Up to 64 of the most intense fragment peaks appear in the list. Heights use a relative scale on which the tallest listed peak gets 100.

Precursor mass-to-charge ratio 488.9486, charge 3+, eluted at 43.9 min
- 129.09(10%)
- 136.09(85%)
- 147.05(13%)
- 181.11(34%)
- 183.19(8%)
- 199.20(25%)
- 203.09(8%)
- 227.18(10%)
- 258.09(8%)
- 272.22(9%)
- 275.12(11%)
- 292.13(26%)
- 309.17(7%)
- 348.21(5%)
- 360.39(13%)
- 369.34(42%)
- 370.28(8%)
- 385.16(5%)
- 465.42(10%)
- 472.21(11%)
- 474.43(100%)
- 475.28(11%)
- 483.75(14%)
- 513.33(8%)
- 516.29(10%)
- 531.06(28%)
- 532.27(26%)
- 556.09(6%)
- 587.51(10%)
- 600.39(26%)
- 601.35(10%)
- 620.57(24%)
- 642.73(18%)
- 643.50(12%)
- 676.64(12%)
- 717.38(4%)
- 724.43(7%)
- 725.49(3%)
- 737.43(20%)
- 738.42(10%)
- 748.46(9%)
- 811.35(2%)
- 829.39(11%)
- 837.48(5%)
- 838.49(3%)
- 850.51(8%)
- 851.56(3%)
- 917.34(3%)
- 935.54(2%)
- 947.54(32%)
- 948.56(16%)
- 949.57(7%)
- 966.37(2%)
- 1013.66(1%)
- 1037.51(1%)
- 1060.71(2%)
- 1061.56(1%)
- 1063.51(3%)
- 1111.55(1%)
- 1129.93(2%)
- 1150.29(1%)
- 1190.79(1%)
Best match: YQILPLHSQIPR
Assignment confidence: 90%
Other contenders: KYLLVSM[Oxidation]PLWAK [5%]
The evidence is split between these peptides.
Molecular formula: C68H109N19O17; Monoisotopic mass: 1463.8249 Da; Mass error: -0.6 ppm; Backbone bonds with an ion: 9 of 11
Assignments under the best match:
* 272.22 = y2
* 385.16 = y3
* 513.33 = y4
* 600.39 = y5
* 737.43 = y6
* 369.34 = y6^2
* 850.51 = y7
* 947.54 = y8
* 474.43 = y8^2
* 1060.71 = y9
* 531.06 = y9^2
* 587.51 = y10^2
* 292.13 = b2
* 203.09 = b3^2
* 360.39 = y6-18^2
* 465.42 = y8-18^2
* 275.12 = b2-17
* 935.54 = b8-17
* 1063.51 = b9-17
* 136.09 = imm(Y)
* 601.35 = y5 iso1
* 738.42 = y6 iso1
* 851.56 = y7 iso1
* 948.56 = y8 iso1
* 1061.56 = y9 iso1

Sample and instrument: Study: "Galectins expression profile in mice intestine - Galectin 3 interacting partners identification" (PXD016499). The sample was obtained from Mus musculus. Sample conditions: strain: C57BL/6; material: jejunum enterocytes. Protein cleavage by trypsin. Fragmentation type: HCD. MS2 resolution: low (0.5 m/z tolerance).